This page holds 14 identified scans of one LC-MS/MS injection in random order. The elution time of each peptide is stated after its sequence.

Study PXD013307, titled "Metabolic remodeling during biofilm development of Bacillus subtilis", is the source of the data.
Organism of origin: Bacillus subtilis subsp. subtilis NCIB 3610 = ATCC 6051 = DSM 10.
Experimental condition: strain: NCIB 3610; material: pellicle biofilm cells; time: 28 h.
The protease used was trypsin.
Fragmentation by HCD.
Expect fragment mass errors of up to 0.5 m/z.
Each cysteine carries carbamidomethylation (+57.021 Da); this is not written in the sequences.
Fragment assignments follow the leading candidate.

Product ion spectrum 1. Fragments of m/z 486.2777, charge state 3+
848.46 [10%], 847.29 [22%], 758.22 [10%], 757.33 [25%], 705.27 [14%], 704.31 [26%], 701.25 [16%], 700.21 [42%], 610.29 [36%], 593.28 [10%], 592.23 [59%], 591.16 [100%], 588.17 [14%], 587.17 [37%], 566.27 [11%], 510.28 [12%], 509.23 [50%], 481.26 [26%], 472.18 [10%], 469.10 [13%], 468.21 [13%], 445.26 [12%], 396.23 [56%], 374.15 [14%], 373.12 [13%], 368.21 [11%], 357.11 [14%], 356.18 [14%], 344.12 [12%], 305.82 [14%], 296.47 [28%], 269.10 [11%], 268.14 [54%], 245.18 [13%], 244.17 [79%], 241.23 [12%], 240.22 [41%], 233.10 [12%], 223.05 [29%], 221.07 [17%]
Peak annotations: 244.17: y2; 305.82: b6²⁺; 357.11: y3; 396.23: b4; 472.18: y4; 481.26: a5; 509.23: b5; 510.28: b5 isotope; 587.17: y5; 588.17: y5 isotope; 610.29: b6; 700.21: y6; 701.25: y6 isotope; 757.33: b7; 758.22: b7 isotope; 847.29: y7; 848.46: y7 isotope
Interpretation: RPAAITFLDDIPK [0.99]
tR = 47.4 min

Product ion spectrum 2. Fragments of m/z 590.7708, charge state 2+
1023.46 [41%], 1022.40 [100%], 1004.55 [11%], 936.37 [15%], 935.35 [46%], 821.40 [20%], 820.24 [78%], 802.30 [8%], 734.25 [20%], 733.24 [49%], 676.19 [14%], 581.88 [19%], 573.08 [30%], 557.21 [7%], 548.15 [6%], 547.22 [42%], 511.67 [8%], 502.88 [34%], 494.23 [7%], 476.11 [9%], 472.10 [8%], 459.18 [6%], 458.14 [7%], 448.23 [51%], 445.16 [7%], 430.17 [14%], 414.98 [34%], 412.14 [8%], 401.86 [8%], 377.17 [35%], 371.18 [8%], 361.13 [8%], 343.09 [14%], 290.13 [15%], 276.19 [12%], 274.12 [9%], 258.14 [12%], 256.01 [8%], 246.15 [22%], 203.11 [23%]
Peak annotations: 246.15: b3; 258.14: y2-H2O; 276.19: y2; 343.09: b4-H2O; 361.13: b4; 377.17: y3; 401.86: y8-H2O²⁺; 430.17: b5-H2O or y4-H2O; 448.23: y4 or b5; 511.67: y10²⁺; 547.22: y5; 548.15: y5 isotope; 581.88: precursor-H2O²⁺; 676.19: y6; 733.24: y7 or b8; 802.30: y8-H2O; 820.24: y8; 821.40: y8 isotope; 935.35: y9; 936.37: y9 isotope; 1022.40: y10; 1023.46: y10 isotope
Interpretation: SASDSGEVATEK [0.99]
tR = 16.0 min

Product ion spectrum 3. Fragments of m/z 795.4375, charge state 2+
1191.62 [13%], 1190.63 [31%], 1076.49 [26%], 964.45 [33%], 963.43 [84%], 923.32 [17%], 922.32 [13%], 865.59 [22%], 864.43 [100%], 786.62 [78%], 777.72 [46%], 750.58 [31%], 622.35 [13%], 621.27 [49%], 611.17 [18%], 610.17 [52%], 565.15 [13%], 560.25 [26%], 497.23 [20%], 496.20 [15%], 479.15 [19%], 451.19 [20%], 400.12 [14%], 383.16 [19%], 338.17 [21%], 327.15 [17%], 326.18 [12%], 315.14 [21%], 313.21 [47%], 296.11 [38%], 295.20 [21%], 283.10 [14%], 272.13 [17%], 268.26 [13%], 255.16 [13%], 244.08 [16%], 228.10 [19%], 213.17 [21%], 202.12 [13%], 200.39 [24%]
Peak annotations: 295.20: b3-H2O; 296.11: b3-NH3; 313.21: b3; 338.17: y2; 383.16: b4-NH3; 400.12: b4; 451.19: y3; 496.20: b5-H2O; 497.23: b5-NH3; 610.17: b6-NH3; 611.17: b6-NH3 isotope; 621.27: y5; 622.35: y5 isotope; 750.58: y6; 786.62: precursor-H2O²⁺; 864.43: y7; 865.59: y7 isotope; 963.43: y8; 964.45: y8 isotope; 1076.49: y9; 1190.63: y10; 1191.62: y10 isotope
Interpretation: QALSNLVNEGLLYR [0.99]
tR = 49.5 min

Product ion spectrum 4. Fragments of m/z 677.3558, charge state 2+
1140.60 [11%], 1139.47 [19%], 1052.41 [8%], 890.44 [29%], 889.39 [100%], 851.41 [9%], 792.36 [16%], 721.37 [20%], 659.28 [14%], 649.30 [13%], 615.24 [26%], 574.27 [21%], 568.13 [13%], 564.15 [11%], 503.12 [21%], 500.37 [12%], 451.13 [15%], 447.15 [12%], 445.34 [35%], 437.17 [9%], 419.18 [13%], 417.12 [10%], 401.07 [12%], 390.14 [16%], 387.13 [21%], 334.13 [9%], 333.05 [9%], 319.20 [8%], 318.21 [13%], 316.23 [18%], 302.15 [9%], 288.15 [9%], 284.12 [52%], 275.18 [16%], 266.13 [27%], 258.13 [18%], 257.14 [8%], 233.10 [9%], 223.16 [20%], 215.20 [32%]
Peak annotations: 215.20: b2; 257.14: y2-H2O; 258.13: y2-NH3; 275.18: y2; 284.12: b3-H2O; 302.15: b3; 390.14: y3; 437.17: a4; 445.34: y8²⁺; 447.15: b4-H2O; 503.12: y4; 574.27: y5; 615.24: b6-H2O; 721.37: y6; 792.36: y7; 851.41: b8; 889.39: y8; 890.44: y8 isotope; 1052.41: y9; 1139.47: y10; 1140.60: y10 isotope
Interpretation: LTSYPAFALDQK [0.99]
tR = 40.6 min

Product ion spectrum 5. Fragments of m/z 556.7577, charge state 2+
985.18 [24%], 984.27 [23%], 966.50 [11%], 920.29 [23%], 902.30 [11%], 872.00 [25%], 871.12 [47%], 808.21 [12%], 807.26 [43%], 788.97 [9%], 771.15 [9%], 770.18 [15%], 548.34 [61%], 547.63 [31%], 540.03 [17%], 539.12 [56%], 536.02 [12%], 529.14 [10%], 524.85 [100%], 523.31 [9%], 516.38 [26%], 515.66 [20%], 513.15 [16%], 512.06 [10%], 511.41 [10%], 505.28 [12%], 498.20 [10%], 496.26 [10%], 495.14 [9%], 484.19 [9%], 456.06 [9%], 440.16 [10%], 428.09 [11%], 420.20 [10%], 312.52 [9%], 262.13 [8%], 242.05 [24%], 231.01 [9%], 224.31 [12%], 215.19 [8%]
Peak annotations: 242.05: b2; 262.13: y2; 536.02: y4; 547.63: precursor-H2O²⁺; 770.18: y6; 771.15: y6 isotope; 871.12: y7; 872.00: y7 isotope; 984.27: y8
Interpretation: KLTSM(+15.99)CNDK [0.99]
tR = 14.8 min

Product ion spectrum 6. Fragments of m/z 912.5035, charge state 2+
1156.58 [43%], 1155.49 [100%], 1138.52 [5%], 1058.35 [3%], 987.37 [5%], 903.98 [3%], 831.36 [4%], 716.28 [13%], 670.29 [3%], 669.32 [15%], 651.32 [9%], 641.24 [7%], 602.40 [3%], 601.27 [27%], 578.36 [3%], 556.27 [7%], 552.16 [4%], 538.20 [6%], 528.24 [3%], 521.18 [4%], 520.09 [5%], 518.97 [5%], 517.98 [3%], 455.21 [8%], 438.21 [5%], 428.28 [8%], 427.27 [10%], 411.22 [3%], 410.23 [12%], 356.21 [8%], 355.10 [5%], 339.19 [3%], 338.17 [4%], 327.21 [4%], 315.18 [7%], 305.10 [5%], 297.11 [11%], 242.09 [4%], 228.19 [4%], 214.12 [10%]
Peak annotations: 214.12: a2; 242.09: b2; 338.17: b3-H2O; 356.21: b3; 410.23: b8-H2O²⁺; 427.27: a4; 438.21: b4-NH3; 455.21: b4; 528.24: a5; 538.20: b5-H2O; 556.27: b5; 578.36: y11²⁺; 601.27: y5; 602.40: y5 isotope; 651.32: b6-H2O; 669.32: b6; 670.29: b6 isotope; 716.28: y6; 831.36: y7; 987.37: y9; 1058.35: y10; 1138.52: y11-NH3; 1155.49: y11; 1156.58: y11 isotope
Interpretation: KINVTIPAGVDDGQQLR [0.99]
tR = 37.2 min

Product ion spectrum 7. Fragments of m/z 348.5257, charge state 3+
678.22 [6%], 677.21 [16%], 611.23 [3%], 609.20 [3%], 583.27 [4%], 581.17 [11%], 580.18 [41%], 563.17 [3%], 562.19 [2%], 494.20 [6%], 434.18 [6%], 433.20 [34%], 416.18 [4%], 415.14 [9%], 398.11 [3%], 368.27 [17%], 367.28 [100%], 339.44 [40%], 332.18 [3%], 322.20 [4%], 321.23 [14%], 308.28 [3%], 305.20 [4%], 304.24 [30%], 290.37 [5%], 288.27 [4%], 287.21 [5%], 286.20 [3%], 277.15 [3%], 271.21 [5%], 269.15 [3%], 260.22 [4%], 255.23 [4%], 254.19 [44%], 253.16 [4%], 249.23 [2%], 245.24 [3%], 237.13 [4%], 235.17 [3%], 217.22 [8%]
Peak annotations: 237.13: b2-NH3; 254.19: b2; 286.20: y2-H2O; 304.24: y2; 339.44: y5²⁺; 367.28: b3; 368.27: b3 isotope; 415.14: y3-H2O; 433.20: y3; 434.18: y3 isotope; 580.18: y4; 581.17: y4 isotope; 677.21: y5; 678.22: y5 isotope
Interpretation: RPIPFEER [0.99]
tR = 24.8 min

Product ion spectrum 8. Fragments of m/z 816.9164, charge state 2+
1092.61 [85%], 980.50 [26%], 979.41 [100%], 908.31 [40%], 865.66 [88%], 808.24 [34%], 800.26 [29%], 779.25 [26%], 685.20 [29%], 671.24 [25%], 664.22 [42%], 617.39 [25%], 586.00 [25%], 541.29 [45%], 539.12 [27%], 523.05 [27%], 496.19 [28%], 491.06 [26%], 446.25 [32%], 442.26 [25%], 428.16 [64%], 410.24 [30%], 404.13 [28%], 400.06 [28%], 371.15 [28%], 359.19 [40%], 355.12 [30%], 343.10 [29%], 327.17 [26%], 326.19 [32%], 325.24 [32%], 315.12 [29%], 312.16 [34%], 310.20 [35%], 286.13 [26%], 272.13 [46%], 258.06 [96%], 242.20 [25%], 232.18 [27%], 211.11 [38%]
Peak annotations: 258.06: b3; 272.13: y2-H2O; 343.10: a4; 371.15: b4; 404.13: y3; 410.24: b5-H2O; 428.16: b5; 541.29: b6; 664.22: y5; 779.25: y6; 808.24: precursor-H2O²⁺; 908.31: y7; 979.41: y8; 980.50: y8 isotope; 1092.61: y9
Interpretation: ADAIGLLAEDFLNDR [0.99]
tR = 62.4 min

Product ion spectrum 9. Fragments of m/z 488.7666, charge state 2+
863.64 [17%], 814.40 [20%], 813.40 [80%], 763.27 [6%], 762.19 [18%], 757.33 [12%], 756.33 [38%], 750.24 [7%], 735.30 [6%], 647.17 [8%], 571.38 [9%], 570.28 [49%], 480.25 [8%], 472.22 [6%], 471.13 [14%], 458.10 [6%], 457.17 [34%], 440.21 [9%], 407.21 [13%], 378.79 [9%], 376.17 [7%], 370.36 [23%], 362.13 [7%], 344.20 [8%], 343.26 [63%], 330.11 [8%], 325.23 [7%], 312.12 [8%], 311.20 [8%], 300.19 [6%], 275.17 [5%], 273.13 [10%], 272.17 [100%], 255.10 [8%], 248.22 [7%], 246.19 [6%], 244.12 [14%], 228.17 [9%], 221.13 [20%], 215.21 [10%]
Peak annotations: 221.13: b2; 228.17: y2-H2O; 246.19: y2; 325.23: y3-H2O; 343.26: y3; 378.79: y6²⁺; 407.21: b3; 440.21: y4-NH3; 457.17: y4; 458.10: y4 isotope; 570.28: y5; 571.38: y5 isotope; 756.33: y6; 757.33: y6 isotope; 813.40: y7; 814.40: y7 isotope
Interpretation: YGWLNPVK [0.99]
tR = 39.2 min

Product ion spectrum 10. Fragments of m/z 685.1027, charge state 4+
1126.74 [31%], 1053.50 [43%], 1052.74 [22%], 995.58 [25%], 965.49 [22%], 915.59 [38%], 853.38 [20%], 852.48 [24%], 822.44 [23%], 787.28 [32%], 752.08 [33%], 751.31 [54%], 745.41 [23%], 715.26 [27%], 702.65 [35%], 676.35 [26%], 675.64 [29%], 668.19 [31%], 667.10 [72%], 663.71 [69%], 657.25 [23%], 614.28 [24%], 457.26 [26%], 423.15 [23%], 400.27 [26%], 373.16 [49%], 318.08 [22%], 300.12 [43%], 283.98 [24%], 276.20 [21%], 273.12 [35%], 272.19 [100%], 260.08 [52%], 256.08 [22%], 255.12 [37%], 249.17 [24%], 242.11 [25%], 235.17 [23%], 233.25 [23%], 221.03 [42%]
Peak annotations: 255.12: y2-NH3; 272.19: y2; 373.16: b3; 400.27: y3; 614.28: y5; 702.65: y18³⁺; 751.31: y19³⁺; 787.28: y13²⁺; 822.44: y14²⁺; 852.48: y7; 915.59: y16²⁺; 965.49: y8 or b8; 995.58: y17²⁺; 1053.50: y18²⁺ or b18-H2O²⁺; 1126.74: y19²⁺
Interpretation: SVWLFDCGEATQHQILHTTIKPR [0.99]
tR = 44.2 min

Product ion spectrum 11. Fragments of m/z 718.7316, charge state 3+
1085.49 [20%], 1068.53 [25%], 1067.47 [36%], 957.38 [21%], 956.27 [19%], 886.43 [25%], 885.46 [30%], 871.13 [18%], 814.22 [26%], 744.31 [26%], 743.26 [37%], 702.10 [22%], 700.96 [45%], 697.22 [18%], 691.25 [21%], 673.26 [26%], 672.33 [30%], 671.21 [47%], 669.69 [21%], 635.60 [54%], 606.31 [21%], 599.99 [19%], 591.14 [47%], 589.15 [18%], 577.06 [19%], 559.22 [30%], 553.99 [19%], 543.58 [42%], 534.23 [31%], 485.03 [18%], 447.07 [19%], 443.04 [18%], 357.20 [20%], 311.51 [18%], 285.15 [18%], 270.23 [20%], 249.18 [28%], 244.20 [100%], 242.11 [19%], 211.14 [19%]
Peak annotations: 242.11: a3; 244.20: y2; 270.23: b3; 357.20: y3; 485.03: b6; 534.23: b13-H2O²⁺; 543.58: b13²⁺; 559.22: y5; 599.99: b14²⁺; 635.60: b15²⁺; 671.21: y14²⁺ or b16²⁺; 697.22: b17-H2O²⁺; 743.26: y7; 814.22: b10 or y8; 885.46: y9; 956.27: b22²⁺ or y10; 1085.49: b13
Interpretation: IGVTGGSQGGGLTIAAAALSDIPK [0.99]
tR = 57.8 min

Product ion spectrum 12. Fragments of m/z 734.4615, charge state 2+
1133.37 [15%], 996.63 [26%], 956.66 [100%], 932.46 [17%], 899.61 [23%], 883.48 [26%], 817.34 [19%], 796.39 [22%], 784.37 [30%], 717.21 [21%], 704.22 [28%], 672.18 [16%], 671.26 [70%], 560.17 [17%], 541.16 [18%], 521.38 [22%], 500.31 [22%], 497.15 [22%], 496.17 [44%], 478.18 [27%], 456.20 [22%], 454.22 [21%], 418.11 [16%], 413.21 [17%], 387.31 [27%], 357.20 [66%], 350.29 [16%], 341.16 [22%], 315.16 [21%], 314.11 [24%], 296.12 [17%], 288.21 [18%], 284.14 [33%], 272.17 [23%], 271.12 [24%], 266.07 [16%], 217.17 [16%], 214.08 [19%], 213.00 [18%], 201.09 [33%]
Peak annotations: 201.09: b2; 272.17: b3; 341.16: b4-H2O; 357.20: y3; 454.22: b5-H2O; 456.20: y4; 796.39: y7; 883.48: y8; 899.61: b9; 996.63: y9
Interpretation: TVASLLSVQIVPIK [0.99]
tR = 57.9 min

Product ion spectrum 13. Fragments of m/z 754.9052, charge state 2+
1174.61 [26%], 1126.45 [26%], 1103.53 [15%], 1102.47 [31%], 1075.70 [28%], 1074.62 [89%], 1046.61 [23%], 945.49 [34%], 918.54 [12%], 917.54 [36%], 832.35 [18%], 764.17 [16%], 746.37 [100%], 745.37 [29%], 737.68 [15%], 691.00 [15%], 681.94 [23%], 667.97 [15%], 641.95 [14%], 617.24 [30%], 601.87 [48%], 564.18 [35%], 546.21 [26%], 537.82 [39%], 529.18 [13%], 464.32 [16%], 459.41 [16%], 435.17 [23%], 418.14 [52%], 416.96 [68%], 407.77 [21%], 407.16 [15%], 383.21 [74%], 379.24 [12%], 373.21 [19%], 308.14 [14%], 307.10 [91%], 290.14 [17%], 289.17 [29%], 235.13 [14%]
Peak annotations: 289.17: y2-H2O; 307.10: y2; 373.21: b6²⁺; 383.21: b3; 435.17: y3; 537.82: b9²⁺; 546.21: y4-H2O; 564.18: y4; 601.87: b10²⁺; 617.24: b5; 641.95: y10²⁺; 681.94: b11²⁺; 745.37: b6; 764.17: y6; 832.35: b7; 945.49: b8; 1074.62: b9; 1075.70: b9 isotope; 1126.45: y9; 1174.61: a10
Interpretation: ILRPHQSIEQCK [0.99]
tR = 19.6 min

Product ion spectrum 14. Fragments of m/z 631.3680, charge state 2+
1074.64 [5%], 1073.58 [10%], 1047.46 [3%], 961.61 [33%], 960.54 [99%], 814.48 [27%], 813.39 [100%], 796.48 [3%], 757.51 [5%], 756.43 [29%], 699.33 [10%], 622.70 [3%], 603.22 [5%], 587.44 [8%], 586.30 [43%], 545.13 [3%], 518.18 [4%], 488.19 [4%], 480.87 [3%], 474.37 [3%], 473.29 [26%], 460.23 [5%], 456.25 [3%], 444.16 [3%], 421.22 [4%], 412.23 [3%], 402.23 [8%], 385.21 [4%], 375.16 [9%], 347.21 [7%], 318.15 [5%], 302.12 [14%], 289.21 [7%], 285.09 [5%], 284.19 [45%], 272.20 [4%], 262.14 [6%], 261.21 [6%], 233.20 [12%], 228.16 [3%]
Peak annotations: 284.19: b3-H2O; 289.21: y2; 302.12: b3; 385.21: y3-NH3; 402.23: y3; 421.22: a4; 456.25: y4-NH3; 473.29: y4; 474.37: y4 isotope; 480.87: y9²⁺; 488.19: b5-H2O; 586.30: y5; 587.44: y5 isotope; 699.33: y6; 756.43: y7; 757.51: y7 isotope; 796.48: y8-NH3; 813.39: y8; 814.48: y8 isotope; 960.54: y9; 961.61: y9 isotope; 1073.58: y10; 1074.64: y10 isotope
Interpretation: TSIFGGIIALNR [0.99]
tR = 54.0 min